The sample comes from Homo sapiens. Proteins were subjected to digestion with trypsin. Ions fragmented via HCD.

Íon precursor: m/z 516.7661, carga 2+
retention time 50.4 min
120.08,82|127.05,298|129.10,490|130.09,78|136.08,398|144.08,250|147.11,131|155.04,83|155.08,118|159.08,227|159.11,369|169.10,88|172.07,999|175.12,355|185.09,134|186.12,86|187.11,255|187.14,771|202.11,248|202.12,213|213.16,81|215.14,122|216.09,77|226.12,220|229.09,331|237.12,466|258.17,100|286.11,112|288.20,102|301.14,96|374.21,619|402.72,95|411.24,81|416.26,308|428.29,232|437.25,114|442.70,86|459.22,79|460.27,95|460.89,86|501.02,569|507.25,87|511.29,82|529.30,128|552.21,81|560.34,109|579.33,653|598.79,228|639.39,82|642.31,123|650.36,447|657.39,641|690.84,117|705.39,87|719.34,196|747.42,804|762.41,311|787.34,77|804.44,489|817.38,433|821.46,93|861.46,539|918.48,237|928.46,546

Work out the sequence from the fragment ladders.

Precursor neutral mass is 1031.518 Da (m/z 516.7661, charge state 2+).

y series, read from the C-terminus, starting from water plus a proton (19.018):
y1 175.12: +156.10 = R
y2 288.20: +113.08 = L/I
y3 416.26: +128.06 = Q
y4 579.33: +163.07 = Y
y5 650.36: +71.03 = A
y6 747.42: +97.06 = P
y7 804.44: +57.02 = G
y8 861.46: +57.02 = G
y9 918.48: +57.02 = G
MH+ exceeds the last y ion by 114.04, corresponding to N

With a proton (1.007) as the starting point, the b ladder from the N-terminus reads:
b2 172.07: +171.06 = a mass that would fit G + N
b3 229.09: +57.02 = G
b4 286.11: +57.02 = G

Sequence matched: NGGGPAYQLR (theoretical mass 1031.515 Da). Caveat: nothing in these steps tells L from I.

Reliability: high
What each peak is: {"imm(Y)": 136.08, "a2": 144.08, "b2-17": 155.04, "GP internal": 155.08, "PA internal": 169.10, "b2": 172.07, "y1": 175.12, "GPA internal": 226.12, "b3": 229.09, "b4": 286.11, "y2": 288.20, "y6^2": 374.21, "y7^2": 402.72, "y3": 416.26, "y4": 579.33, "y5": 650.36, "y6": 747.42, "y7": 804.44, "y8": 861.46, "y9": 918.48}